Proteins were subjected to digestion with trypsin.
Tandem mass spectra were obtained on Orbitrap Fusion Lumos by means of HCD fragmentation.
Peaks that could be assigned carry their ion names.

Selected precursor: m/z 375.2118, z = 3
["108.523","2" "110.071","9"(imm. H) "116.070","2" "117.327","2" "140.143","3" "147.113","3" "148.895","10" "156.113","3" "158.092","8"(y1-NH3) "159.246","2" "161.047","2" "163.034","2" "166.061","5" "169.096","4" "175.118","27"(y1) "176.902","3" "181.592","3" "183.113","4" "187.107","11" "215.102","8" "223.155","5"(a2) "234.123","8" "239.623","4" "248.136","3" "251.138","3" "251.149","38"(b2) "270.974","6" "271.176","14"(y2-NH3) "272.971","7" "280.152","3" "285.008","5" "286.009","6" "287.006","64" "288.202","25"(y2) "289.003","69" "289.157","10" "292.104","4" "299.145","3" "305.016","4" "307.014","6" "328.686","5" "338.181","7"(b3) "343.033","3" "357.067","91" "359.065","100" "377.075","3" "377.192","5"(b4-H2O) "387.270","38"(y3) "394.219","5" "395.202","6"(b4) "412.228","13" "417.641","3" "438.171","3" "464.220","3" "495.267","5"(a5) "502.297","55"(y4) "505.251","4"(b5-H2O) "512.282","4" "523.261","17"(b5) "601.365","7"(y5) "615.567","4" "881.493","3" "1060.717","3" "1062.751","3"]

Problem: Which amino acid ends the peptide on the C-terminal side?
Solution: The residue is arginine (R).

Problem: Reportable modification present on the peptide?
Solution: No, nothing to report.

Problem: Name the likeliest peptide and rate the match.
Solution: LHSGQVDVLR (0.99)